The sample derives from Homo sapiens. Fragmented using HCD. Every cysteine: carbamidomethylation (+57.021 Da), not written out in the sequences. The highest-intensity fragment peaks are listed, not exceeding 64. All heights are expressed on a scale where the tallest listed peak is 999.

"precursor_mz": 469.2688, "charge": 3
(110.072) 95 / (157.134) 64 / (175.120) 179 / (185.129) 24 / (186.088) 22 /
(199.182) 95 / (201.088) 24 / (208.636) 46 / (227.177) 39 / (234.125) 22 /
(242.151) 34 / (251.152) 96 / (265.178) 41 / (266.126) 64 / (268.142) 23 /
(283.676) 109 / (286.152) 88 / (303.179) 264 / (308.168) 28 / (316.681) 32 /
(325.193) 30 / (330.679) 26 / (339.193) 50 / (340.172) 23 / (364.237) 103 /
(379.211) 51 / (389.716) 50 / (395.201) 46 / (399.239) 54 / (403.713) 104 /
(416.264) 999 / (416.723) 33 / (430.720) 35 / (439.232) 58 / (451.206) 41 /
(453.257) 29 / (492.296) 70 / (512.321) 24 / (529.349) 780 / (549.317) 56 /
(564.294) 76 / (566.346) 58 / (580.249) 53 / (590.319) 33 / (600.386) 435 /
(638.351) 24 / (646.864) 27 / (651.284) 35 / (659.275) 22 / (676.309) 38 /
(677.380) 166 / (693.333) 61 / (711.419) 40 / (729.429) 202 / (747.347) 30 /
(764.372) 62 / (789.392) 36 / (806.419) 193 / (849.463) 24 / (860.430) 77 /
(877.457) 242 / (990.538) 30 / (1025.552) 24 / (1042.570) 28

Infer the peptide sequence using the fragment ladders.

With a charge of 3+, the precursor at m/z 469.2688 amounts to 1404.785 Da as a neutral molecule.

y series | from C-terminus | start H2O + H+ (19.018):
y1 175.120: +156.102 = R
y2 303.179: +128.059 = Q
y3 416.264: +113.085 = L/I
y4 529.349: +113.085 = L/I
y5 600.386: +71.037 = A
y6 729.429: +129.043 = E
y ion 1042.570: +313.141 = an open gap
From the last y ion to the whole peptide (MH+): 363.22 = an open gap

Beginning at a proton (1.007), read the b ions from the N-terminus:
b2 227.177: +226.170 = tentatively L/I + L/I
b3 364.237: +137.060 = H
b4 492.296: +128.059 = Q
b5 549.317: +57.021 = G
b6 677.380: +128.063 = Q
b7 806.419: +129.039 = E
b8 877.457: +71.038 = A
b9 990.538: +113.081 = L/I
MH+ - H2O - last b ion: 397.24 = an open gap

From these steps alone: <gap 226.170>HQGQEALLQR. L is written for L/I.

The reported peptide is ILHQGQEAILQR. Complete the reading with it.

Gap 226.170 -> IL (226.168)
Its calculated mass is 1404.784 Da, and the precursor gives 1404.785.

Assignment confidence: very high
Fragment ions: 175.120 y1, 303.179 y2, 416.264 y3, 208.636 y3++, 529.349 y4, 265.178 y4++, 600.386 y5, 729.429 y6, 1042.570 y9, 590.319 y10++, 646.864 y11++, 227.177 b2, 364.237 b3, 492.296 b4, 549.317 b5, 677.380 b6, 339.193 b6++, 806.419 b7, 403.713 b7++, 877.457 b8, 439.232 b8++, 990.538 b9, 286.152 y2-NH3, 399.239 y3-NH3, 512.321 y4-NH3, 711.419 y6-H2O, 1025.552 y9-NH3, 638.351 y11-NH3++, 330.679 b6-NH3++, 789.392 b7-NH3, 395.201 b7-NH3++, 860.430 b8-NH3, 430.720 b8-NH3++, 199.182 a2, 849.463 a8, 157.134 internal AI-CO, 185.129 internal AI, 186.088 internal QG, 201.088 internal EA, 242.151 internal LQ, 251.152 internal LH, 266.126 internal HQ, 379.211 internal LHQ, 451.206 internal HQGQ, 110.072 H immonium